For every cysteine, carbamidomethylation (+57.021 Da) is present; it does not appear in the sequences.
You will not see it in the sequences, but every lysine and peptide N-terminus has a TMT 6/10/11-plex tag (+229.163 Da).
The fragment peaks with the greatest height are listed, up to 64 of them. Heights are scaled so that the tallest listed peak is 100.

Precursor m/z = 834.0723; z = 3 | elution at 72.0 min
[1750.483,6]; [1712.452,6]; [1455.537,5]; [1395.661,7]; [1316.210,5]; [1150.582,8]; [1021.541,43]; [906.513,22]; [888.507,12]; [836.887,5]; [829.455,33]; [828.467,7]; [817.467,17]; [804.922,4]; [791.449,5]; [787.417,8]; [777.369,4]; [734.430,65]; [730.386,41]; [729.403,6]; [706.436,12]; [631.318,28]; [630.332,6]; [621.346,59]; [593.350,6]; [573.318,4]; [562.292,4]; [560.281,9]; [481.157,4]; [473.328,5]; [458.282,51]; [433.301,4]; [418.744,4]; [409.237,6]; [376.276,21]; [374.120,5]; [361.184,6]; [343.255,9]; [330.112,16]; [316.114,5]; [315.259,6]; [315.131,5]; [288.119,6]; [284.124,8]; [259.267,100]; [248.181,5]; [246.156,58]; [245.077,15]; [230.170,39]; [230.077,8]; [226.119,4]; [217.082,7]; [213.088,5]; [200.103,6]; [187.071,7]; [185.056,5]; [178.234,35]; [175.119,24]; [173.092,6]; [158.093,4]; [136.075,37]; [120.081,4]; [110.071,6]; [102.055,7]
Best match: IDYLTADEEDNYVVAQAN(+0.98)AR (secure)
Modified residues: deamidation on N18
Molecular formula: C105[13C]4H167N26[15N]O40
Precursor mass error: -0.7 ppm
Share of listed intensity explained: 68%
Bond coverage: 14 of 19
Protein: DNA-directed RNA polymerase subunit beta (rpoB, P37870)
Observed mass: 2499.195 Da
Order taken from the database: T5-A6, E9-Y12, Q16-A17
Labelled peaks:
- y1+, 175.119
- y2+, 246.156
- y3+, 361.184
- y5+, 560.281
- y6+, 631.318
- y7+, 730.386
- y8+, 829.455
- b1+, 343.255
- b2+, 458.282
- b3+, 621.346
- b4+, 734.430
- b6+, 906.513
- b7+, 1021.541
- b8+, 1150.582
- y1-NH3+, 158.093
- b5-H2O+, 817.467
- b6-H2O+, 888.507
- a1+, 315.259
- a3+, 593.350
- a4+, 706.436
- int. TA, 173.092
- int. AD, 187.071
- int. AQ, 200.103
- int. DE-CO, 217.082
- int. DN, 230.077
- int. DE, 245.077
- int. TAD, 288.119
- int. QAN(+0.98), 315.131
- int. ADE, 316.114
- int. DEE, 374.120
- Imm-E, 102.055
- Imm-Y, 136.075
- cleaved tag, 230.170

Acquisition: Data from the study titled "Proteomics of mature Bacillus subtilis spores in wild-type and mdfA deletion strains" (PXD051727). The biological source of the sample is Bacillus subtilis PY79. Sample conditions: strain: PY79; material: mature spores; extract: high pH reversed-phase peptide fraction; fraction: 1. Protease: trypsin. The instrument used was Orbitrap Fusion.